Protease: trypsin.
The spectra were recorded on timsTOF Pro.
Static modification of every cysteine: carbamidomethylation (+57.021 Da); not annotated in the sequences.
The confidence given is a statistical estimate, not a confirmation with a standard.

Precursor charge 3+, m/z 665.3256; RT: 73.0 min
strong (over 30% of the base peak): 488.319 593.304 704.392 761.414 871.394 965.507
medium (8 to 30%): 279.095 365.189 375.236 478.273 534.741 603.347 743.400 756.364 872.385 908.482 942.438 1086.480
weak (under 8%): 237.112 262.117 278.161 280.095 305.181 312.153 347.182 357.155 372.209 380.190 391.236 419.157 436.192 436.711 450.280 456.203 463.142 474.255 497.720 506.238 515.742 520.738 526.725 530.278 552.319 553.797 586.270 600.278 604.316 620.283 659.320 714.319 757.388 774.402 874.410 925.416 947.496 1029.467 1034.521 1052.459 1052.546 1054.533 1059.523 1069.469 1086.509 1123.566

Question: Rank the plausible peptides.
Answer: HNLLDYDASGFGTDLSIR 99%

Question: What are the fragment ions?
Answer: y7+ at 761.414, b5+ at 593.304, b7+ at 871.394, y4+ at 488.319, y6+ at 704.392, y9+ at 965.507, y8+ at 908.482, y5+ at 603.347, b8+ at 942.438, b10+ at 1086.480, b6+ at 756.364, b4+ at 478.273, b10-H2O++ at 534.741, b3+ at 365.189, y7-H2O+ at 743.400, y3+ at 375.236, internal DY at 279.095, b9-H2O++ at 506.238, b9+ at 1029.467, y7-H2O++ at 372.209, y9-H2O+ at 947.496, prec-H2O+++ at 659.320, b3-H2O+ at 347.182, b10-NH3+ at 1069.469, y10+ at 1052.546, a4+ at 450.280, internal GFG at 262.117, y10-H2O+ at 1034.521, y9-H2O++ at 474.255, b8-NH3+ at 925.416, y11+ at 1123.566